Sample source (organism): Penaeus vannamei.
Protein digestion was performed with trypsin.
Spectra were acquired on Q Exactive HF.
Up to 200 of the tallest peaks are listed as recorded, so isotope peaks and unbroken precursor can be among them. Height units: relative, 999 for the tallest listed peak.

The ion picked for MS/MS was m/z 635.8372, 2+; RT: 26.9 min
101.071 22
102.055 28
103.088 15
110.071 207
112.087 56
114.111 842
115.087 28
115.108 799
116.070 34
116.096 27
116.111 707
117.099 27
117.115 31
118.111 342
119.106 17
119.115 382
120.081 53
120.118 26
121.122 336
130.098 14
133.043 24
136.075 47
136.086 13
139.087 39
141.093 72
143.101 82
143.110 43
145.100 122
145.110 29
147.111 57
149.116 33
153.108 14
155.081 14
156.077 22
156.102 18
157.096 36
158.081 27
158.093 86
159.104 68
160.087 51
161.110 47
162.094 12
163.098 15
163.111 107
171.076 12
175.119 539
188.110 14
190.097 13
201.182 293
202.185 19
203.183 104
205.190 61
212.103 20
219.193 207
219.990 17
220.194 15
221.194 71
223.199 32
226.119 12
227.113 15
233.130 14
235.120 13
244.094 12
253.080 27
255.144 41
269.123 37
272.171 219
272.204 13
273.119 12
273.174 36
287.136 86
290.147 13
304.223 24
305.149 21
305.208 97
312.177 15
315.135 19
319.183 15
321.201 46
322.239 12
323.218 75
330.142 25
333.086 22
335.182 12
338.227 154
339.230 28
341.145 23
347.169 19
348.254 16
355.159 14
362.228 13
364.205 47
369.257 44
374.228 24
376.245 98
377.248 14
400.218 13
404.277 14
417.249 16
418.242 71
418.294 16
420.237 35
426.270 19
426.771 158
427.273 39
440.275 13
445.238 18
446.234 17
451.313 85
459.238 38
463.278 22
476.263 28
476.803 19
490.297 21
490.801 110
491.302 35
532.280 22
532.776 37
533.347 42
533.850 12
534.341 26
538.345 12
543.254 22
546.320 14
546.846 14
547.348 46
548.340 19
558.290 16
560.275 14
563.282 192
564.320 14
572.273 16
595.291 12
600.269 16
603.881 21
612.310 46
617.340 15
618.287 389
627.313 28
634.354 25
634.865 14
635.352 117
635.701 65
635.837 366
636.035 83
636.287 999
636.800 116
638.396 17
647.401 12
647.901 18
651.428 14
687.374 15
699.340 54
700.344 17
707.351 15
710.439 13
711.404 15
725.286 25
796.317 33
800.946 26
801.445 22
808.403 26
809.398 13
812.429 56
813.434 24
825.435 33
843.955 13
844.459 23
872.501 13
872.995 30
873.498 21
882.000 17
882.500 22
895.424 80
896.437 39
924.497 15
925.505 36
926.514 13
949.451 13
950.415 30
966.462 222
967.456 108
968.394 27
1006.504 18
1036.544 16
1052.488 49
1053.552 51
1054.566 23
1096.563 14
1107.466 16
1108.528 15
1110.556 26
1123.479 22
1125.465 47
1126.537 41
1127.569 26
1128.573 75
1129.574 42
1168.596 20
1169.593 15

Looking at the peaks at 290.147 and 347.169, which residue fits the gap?
The two peaks differ by 57.022; this matches glycine (G), residue mass 57.021.

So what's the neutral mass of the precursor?
Neutral mass: 1269.660 Da; formula: (m/z − 1.00728) × 2.

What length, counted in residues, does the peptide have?
A total of 9 residues.

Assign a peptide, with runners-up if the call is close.
(itraq8)-ASTFNVGDR
P(correct): 99%

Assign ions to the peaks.
y(1) 175.119, y(2) 290.147, y(3) 347.169, y(4) 446.234, y(5) 560.275, y(6) 707.351, y(7) 808.403, y(8) 895.424, b(1) 376.245, b(2) 463.278, b(3) 564.320, b(4) 711.404, b(5) 825.435, b(6) 924.497, b(8) 1096.563, y(1)-17 158.093, y(2)-17 273.119, y(3)-17 330.142, y(5)-17 543.254, b(3)-18 546.320, a(1) 348.254, precursor-17^2 627.313, precursor^2 635.837, immonium R-17 112.087, reporter 114.111, reporter 115.108, reporter 116.111, reporter 117.115, reporter 118.111, reporter 119.106, reporter 119.115, reporter 120.118, reporter 121.122, b(1) isotope 377.248

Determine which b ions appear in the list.
b1, b2, b3, b4, b5, b6 and b8.